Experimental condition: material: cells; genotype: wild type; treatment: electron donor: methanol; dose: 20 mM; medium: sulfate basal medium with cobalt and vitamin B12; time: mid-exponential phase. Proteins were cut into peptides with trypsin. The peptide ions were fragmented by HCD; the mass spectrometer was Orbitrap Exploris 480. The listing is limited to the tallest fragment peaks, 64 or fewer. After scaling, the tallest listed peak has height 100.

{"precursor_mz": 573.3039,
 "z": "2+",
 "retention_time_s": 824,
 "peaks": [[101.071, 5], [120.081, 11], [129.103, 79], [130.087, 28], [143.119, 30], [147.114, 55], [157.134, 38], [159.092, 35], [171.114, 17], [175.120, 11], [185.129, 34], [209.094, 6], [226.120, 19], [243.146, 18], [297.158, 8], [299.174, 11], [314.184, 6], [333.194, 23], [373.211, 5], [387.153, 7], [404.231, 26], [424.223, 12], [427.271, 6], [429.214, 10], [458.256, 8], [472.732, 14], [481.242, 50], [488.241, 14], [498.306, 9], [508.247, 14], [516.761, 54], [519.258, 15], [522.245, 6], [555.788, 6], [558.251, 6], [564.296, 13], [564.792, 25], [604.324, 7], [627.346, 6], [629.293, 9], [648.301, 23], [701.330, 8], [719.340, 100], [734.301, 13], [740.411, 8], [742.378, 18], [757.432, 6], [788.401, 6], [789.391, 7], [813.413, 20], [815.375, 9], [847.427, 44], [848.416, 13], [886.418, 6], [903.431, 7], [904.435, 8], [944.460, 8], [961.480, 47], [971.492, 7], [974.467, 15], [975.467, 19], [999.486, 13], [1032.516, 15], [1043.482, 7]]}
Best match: LANKAEDAWK
Chance of being right: 99%
Modified residues: none | Molecular formula: C51H80N14O16 | Calculated monoisotopic mass: 1144.5877 Da | From protein: Outer membrane homotrimeric porin (C3Y92_01455, A0A4P6HHL4)
Peak assignments: y6 (719.340), y1-H2O (129.103), y1 (147.114), y9 2+ (516.761), y8 2+ (481.242), y8 (961.480), a2 (157.134), imm. W (159.092), b2 (185.129), y1-NH3 (130.087), y3 (404.231), precursor-NH3 2+ (564.792), y2 (333.194), y5 (648.301), b8 (813.413), b7 (742.378), internal NK (243.146), y4 (519.258), y9 (1032.516), y8-NH3 2+ (472.732), y9-NH3 2+ (508.247), precursor-H2O 2+ (564.296), b9 (999.486), y7 2+ (424.223), b3 (299.174), b5 (498.306), y8-NH3 (944.460), y6-H2O (701.330), internal AEDA (387.153), b6 (627.346), b4 (427.271), internal ANK (314.184)